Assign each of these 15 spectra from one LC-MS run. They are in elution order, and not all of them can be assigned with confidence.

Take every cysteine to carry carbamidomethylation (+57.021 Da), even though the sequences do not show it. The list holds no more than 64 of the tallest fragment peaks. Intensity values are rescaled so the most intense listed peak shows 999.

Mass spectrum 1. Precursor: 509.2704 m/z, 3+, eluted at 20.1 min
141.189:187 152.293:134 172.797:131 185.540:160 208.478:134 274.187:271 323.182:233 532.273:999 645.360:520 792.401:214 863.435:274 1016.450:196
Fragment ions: 274.187 [y2 +VR], 532.273 [y4 +EE], 645.360 [y5 +I], 323.182 [y5 2+], 792.401 [b8-H2O], 863.435 [b9-H2O]
Sequence: VVQHSTASAIEEVR
Assignment confidence: 0.60
Other contenders: another sequence or form [0.40]
Observed mass: 1524.789 Da

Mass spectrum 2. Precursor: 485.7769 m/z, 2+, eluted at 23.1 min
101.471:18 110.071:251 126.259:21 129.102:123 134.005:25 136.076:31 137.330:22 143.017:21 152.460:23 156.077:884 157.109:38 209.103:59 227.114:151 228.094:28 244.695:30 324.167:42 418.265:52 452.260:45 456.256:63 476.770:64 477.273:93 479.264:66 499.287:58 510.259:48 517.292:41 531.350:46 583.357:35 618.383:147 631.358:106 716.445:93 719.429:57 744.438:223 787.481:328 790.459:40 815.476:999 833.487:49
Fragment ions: 156.077 [y1 +H], 227.114 [y2 +A], 631.358 [b5], 744.438 [b6 +L], 815.476 [b7 +A], 209.103 [y2-H2O], 716.445 [a6], 787.481 [a7], 476.770 [precursor-H2O 2+], 110.071 [Imm-H], 136.076 [Imm-Y]
Sequence: RPYLTLAH
Assignment confidence: 0.45
Other contenders: another sequence or form [0.55]
Observed mass: 969.539 Da

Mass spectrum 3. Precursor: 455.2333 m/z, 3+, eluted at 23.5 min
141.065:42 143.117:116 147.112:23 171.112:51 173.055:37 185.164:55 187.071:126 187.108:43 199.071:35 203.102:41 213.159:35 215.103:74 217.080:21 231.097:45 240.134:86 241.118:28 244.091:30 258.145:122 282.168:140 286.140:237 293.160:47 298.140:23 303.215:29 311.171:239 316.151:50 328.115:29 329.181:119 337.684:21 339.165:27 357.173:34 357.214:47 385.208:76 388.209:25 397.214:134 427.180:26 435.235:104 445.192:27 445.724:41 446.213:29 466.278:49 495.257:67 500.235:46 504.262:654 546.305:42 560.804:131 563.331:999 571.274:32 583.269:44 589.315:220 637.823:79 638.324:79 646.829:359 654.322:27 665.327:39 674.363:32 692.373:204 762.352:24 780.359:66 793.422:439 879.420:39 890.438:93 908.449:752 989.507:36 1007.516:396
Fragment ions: 147.112 [y1 +K], 303.215 [y2 +R], 466.278 [y3 +Y], 563.331 [y4 +P], 282.168 [y4 2+], 692.373 [y5 +E], 793.422 [y6 +T], 397.214 [y6 2+], 908.449 [y7 +D], 1007.516 [y8 +V], 504.262 [y8 2+], 560.804 [y9 2+ +I], 589.315 [y10 2+ +G], 646.829 [y11 2+ +N[Deamidated]], 187.071 [b2 +AN[Deamidated]], 244.091 [b3 +G], 357.173 [b4 +I], 571.274 [b6 +VD], 546.305 [y4-NH3], 674.363 [y5-H2O], 337.684 [y5-H2O 2+], 388.209 [y6-H2O 2+], 890.438 [y7-H2O], 445.724 [y7-H2O 2+], 446.213 [y7-NH3 2+], 989.507 [y8-H2O], 495.257 [y8-H2O 2+], 637.823 [y11-H2O 2+], 339.165 [b4-H2O], 329.181 [a4], 143.117 [int GI-CO], 171.112 [int GI], 173.055 [int N[Deamidated]G], 185.164 [int IV-CO], 187.108 [int VD-CO], 199.071 [int DT-H2O], 203.102 [int TE-CO], 213.159 [int IV], 215.103 [int VD], 217.080 [int DT], 231.097 [int TE], 286.140 [int N[Deamidated]GI], 298.140 [int VDT-H2O], 316.151 [int VDT], 385.208 [int N[Deamidated]GIV], 445.192 [int VDTE], 638.324 [y11-H2O 2+ M+1]
Sequence: AN[Deamidated]GIVDTEPYRK
Assignment confidence: 0.99
Calculated monoisotopic mass: 1362.6779 Da; Species: Ferrimicrobium acidiphilum; Observed mass: 1362.678 Da

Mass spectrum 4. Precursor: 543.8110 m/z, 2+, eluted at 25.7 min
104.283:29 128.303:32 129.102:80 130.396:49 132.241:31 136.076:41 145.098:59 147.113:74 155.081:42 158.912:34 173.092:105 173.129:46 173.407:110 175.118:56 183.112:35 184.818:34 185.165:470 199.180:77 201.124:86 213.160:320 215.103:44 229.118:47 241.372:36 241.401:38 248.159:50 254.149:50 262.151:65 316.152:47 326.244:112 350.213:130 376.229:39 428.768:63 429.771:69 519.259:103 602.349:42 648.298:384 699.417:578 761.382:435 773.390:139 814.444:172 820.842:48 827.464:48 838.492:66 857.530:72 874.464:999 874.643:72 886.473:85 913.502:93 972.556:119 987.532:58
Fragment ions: 175.118 [y1 +R], 262.151 [y2 +S], 519.259 [y4 +QQ[Deamidated]], 648.298 [y5 +E], 761.382 [y6 +I], 874.464 [y7 +L], 213.160 [b2 +VI], 326.244 [b3 +L], 185.165 [a2]
Sequence: VILIEQQ[Deamidated]SR
Assignment confidence: 0.55
Other contenders: VILIEQ[Deamidated]QSR [0.45]
Species: Ferrimicrobium acidiphilum; Observed mass: 1085.607 Da

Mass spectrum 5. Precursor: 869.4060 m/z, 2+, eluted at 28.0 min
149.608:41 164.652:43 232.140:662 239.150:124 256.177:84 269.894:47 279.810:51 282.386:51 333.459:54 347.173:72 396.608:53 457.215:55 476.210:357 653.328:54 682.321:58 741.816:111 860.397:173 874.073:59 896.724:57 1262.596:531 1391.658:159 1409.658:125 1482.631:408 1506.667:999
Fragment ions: 232.140 [y2 +GR], 476.210 [y4 +EN[Deamidated]], 1482.631 [y13], 741.816 [y13 2+], 256.177 [b2 +VR], 1262.596 [b11], 1391.658 [b12 +E], 1506.667 [b13 +N[Deamidated]], 239.150 [b2-NH3], 860.397 [precursor-H2O 2+]
Sequence: VRPVACFVMSDEN[Deamidated]GR
Assignment confidence: 0.90
Calculated monoisotopic mass: 1736.7974 Da; Species: Ferrimicrobium acidiphilum; Observed mass: 1736.797 Da

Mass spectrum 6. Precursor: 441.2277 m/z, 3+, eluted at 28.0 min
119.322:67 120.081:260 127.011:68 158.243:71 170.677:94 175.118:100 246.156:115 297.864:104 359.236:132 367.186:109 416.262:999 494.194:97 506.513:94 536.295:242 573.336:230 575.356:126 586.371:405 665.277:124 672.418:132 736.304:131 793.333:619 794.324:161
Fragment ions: 175.118 [y1 +R], 246.156 [y2 +A], 359.236 [y3 +L], 416.262 [y4 +G], 586.371 [y6 +GL], 665.277 [b5], 736.304 [b6 +A], 793.333 [b7 +G], 120.081 [Imm-F]
Sequence: FDRDMAGLGLAR
Assignment confidence: 0.99
Calculated monoisotopic mass: 1320.6609 Da; Species: Ferrimicrobium acidiphilum; Observed mass: 1320.661 Da

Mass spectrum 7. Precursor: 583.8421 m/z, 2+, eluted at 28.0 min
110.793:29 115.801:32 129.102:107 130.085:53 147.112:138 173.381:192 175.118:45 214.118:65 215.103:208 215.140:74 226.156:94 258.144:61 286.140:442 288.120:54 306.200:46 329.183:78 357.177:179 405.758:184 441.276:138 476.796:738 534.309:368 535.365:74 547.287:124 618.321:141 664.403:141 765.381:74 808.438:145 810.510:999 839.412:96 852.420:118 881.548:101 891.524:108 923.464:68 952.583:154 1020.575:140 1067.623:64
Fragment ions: 147.112 [y1 +K], 810.510 [y7], 405.758 [y7 2+], 881.548 [y8 +A], 441.276 [y8 2+], 952.583 [y9 +A], 476.796 [y9 2+], 534.309 [y10 2+ +D], 215.103 [b2 +VD], 286.140 [b3 +A], 357.177 [b4 +A], 891.524 [b9], 1020.575 [b10 +E], 129.102 [y1-H2O], 130.085 [y1-NH3], 258.144 [a3], 329.183 [a4], 226.156 [int PK], 535.365 [int PKPVL], 664.403 [int PKPVLE]
Sequence: VDAAPKPVLEK
Assignment confidence: 0.99
Calculated monoisotopic mass: 1165.6707 Da; Species: Ferrimicrobium acidiphilum; Observed mass: 1165.670 Da

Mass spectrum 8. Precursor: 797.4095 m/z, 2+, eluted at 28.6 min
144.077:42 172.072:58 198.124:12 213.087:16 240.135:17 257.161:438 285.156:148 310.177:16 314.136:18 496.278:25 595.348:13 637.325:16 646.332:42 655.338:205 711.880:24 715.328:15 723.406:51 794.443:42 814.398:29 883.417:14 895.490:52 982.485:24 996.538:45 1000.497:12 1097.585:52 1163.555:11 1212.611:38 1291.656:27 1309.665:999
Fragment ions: 1309.665 [y13], 655.338 [y13 2+], 711.880 [y14 2+ +I], 172.072 [b2 +NG], 285.156 [b3 +I], 1291.656 [y13-H2O], 646.332 [y13-H2O 2+], 144.077 [a2], 257.161 [a3]
Sequence: NGISN[Deamidated]LYAALN[Deamidated]VASGK
Assignment confidence: 0.25
Other contenders: another sequence or form [0.75]
Observed mass: 1592.804 Da

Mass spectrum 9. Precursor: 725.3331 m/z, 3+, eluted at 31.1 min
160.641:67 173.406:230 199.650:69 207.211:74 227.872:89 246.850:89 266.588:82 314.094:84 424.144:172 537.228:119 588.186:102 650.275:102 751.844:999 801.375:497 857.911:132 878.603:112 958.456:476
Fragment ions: 650.275 [y6], 751.844 [y14 2+], 801.375 [y15 2+ +V], 857.911 [y16 2+ +L], 958.456 [y19 2+ +GGS]
Sequence: EEGGSLVGVTTHDLESGSDER
Assignment confidence: 0.90
Calculated monoisotopic mass: 2172.9771 Da; Species: Ferrimicrobium acidiphilum; Observed mass: 2172.977 Da

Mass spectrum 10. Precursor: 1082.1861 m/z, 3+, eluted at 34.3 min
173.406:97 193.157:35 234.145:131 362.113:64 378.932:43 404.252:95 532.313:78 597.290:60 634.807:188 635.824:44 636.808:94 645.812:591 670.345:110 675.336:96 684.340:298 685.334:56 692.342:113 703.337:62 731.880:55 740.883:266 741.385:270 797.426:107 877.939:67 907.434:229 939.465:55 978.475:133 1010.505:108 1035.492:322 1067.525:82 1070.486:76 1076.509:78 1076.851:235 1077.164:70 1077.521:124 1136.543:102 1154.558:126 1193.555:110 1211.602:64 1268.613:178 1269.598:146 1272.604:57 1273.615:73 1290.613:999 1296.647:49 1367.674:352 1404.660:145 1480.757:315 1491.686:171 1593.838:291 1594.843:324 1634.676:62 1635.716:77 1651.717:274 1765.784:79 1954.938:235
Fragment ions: 234.145 [y2 +SK], 404.252 [y4 +GI], 532.313 [y6 +GA], 692.342 [y7 +C], 907.434 [y9 +SQ], 978.475 [y10 +A], 1035.492 [y11 +G], 1136.543 [y12 +T], 1193.555 [y13 +G], 597.290 [y13 2+], 1290.613 [y14 +P], 645.812 [y14 2+], 1404.660 [y15 +N], 1491.686 [y16 +S], 1651.717 [y17 +C], 939.465 [b9], 1010.505 [b10 +A], 1067.525 [b11 +G], 1154.558 [b12 +S], 1211.602 [b13 +G], 1268.613 [b14 +G], 634.807 [b14 2+], 1367.674 [b15 +V], 684.340 [b15 2+], 1480.757 [b16 +L], 740.883 [b16 2+], 1593.838 [b17 +I], 797.426 [b17 2+], 1954.938 [b20 +CSN], 1272.604 [y14-H2O], 636.808 [y14-H2O 2+], 1634.676 [y17-NH3], 675.336 [b15-H2O 2+], 731.880 [b16-H2O 2+], 1076.509 [precursor-NH3 3+], 362.113 [int CSN], 741.385 [b16 2+ M+1], 1076.851 [precursor-NH3 3+ M+1], 1273.615 [y14-H2O M+1], 1594.843 [b17 M+1]
Sequence: ALLAAHGW[Dioxidation]SAGSGGVLICSNPGTGASQCGAGISK
Assignment confidence: 0.75
Other contenders: another sequence or form [0.25]
Observed mass: 3243.536 Da

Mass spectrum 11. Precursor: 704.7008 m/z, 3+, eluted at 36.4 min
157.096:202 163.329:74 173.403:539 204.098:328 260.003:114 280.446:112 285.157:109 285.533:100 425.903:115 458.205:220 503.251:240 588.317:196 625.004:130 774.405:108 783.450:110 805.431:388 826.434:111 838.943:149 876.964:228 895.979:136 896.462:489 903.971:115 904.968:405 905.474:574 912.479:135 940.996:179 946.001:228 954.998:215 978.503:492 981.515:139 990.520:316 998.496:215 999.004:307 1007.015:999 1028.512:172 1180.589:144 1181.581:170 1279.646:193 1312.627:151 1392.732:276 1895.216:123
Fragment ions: 204.098 [y2 +AN], 503.251 [y5 +PTT], 1028.512 [y10], 1312.627 [y12 +FH], 904.968 [y17 2+], 978.503 [y18 2+ +F], 1007.015 [y19 2+ +G], 157.096 [b2 +VG], 588.317 [b6], 805.431 [b15 2+], 954.998 [b18 2+ +PTT], 990.520 [b19 2+ +A], 896.462 [y17-NH3 2+], 998.496 [y19-NH3 2+], 458.205 [b5-NH3], 783.450 [b8-NH3], 895.979 [b17-NH3 2+], 946.001 [b18-H2O 2+], 981.515 [b19-H2O 2+], 285.157 [int GNI], 905.474 [y17 2+ M+1], 999.004 [y19-NH3 2+ M+1]
Sequence: VGFGNIIVFHKPANDPTTAN
Assignment confidence: 0.90
Calculated monoisotopic mass: 2111.0800 Da; Species: Ferrimicrobium acidiphilum; Observed mass: 2111.081 Da

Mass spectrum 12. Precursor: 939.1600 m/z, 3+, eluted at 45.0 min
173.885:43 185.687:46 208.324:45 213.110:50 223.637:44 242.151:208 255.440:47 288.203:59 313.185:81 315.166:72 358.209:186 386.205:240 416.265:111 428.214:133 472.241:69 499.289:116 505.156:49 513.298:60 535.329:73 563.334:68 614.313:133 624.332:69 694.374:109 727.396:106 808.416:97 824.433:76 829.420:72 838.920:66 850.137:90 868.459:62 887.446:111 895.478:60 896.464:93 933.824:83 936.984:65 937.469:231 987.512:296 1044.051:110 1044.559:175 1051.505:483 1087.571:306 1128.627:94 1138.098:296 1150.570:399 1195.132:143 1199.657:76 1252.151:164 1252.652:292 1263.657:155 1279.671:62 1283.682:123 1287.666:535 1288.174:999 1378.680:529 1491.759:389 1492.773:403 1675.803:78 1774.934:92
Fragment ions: 535.329 [y5], 1128.627 [y10], 1199.657 [y11 +A], 887.446 [y16 2+], 936.984 [y17 2+ +V], 987.512 [y18 2+ +T], 1044.051 [y19 2+ +I], 1087.571 [y20 2+ +S], 1138.098 [y21 2+ +T], 1252.151 [y23 2+ +DL], 1287.666 [y24 2+ +A], 242.151 [b2 +IQ], 313.185 [b3 +A], 428.214 [b4 +D], 624.332 [b6-H2O], 1044.559 [y19 2+ M+1], 1252.652 [y23 2+ M+1], 1288.174 [y24 2+ M+1]
Sequence: IQADLTSITVVSCN[Deamidated]LAHTQQVFGIAK
Assignment confidence: 0.80
Other contenders: another sequence or form [0.20]
Observed mass: 2814.458 Da

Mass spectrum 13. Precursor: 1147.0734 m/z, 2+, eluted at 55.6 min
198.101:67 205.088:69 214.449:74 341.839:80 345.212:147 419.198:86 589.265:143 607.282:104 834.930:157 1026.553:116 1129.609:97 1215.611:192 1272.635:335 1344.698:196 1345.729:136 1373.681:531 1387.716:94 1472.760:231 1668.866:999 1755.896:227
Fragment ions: 345.212 [y3 +PTK], 1215.611 [y11], 1272.635 [y12 +G], 1373.681 [y13 +T], 1472.760 [y14 +V], 1668.866 [y16 +PV], 834.930 [y16 2+], 1755.896 [y17 +S], 419.198 [b4-H2O], 607.282 [b6-H2O]
Sequence: TYTATSPVVTGPYTFGSFAPTK
Assignment confidence: 0.90
Calculated monoisotopic mass: 2292.1314 Da; Species: Ferrimicrobium acidiphilum; Observed mass: 2292.132 Da

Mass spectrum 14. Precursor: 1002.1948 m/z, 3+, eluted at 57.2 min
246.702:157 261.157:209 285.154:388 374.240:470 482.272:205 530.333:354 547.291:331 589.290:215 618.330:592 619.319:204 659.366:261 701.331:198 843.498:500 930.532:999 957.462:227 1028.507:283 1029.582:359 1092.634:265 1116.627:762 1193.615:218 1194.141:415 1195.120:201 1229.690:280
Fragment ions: 261.157 [y2 +NK], 374.240 [y3 +L], 530.333 [y5 +GV], 659.366 [y6 +E], 843.498 [y8 +AL], 930.532 [y9 +S], 1029.582 [y10 +V], 1116.627 [y11 +S], 1229.690 [y12 +L], 1193.615 [y22 2+], 285.154 [b3 +GQV], 547.291 [b5 +VY], 618.330 [b6 +A]
Sequence: GQVVYAPNLDQEFLAELSVSALEGVLNK selected as M+1
Assignment confidence: 0.90
Calculated monoisotopic mass: 3002.5601 Da; Species: Ferrimicrobium acidiphilum; Observed mass: 3003.563 Da (M+1 peak)

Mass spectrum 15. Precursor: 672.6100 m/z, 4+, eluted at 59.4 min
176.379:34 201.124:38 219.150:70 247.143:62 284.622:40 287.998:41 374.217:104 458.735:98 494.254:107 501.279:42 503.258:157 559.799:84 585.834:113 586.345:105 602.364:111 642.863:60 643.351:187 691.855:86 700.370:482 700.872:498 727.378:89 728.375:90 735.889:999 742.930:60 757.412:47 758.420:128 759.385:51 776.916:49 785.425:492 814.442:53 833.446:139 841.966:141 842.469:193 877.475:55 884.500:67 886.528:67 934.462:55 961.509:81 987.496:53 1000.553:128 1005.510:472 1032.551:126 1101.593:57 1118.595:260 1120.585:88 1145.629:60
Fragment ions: 374.217 [y4], 758.420 [y8], 1000.553 [y10 +NK], 585.834 [y12 2+ +AV], 643.351 [y13 2+ +N[Deamidated]], 700.370 [y14 2+ +N], 735.889 [y15 2+ +A], 785.425 [y16 2+ +V], 841.966 [y17 2+ +L], 877.475 [y18 2+ +A], 814.442 [y24 3+], 247.143 [b2 +VF], 934.462 [b8], 1005.510 [b9 +A], 503.258 [b9 2+], 1118.595 [b10 +L], 559.799 [b10 2+], 759.385 [b14 2+], 691.855 [y14-NH3 2+], 727.378 [y15-NH3 2+], 776.916 [y16-NH3 2+], 833.446 [y17-NH3 2+], 458.735 [b8-H2O 2+], 987.496 [b9-H2O], 494.254 [b9-H2O 2+], 219.150 [a2], 700.872 [y14 2+ M+1], 842.469 [y17 2+ M+1]
Sequence: VFMKPETTALVANN[Deamidated]AVNKGDVLGAAR
Assignment confidence: 0.75
Other contenders: VFMKPETTALVAN[Deamidated]NAVNKGDVLGAAR [0.15]
Species: Ferrimicrobium acidiphilum; Observed mass: 2686.411 Da

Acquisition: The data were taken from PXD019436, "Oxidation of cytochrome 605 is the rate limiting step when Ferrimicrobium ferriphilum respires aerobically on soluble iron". The sample comes from Ferrimicrobium acidiphilum DSM 19497. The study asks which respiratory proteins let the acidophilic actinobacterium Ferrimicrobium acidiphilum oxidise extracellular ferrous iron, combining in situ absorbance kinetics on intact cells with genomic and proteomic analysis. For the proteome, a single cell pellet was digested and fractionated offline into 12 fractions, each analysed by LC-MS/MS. Digestion protease: trypsin. Mass spectrometer: Orbitrap Fusion. Fragmentation method: HCD.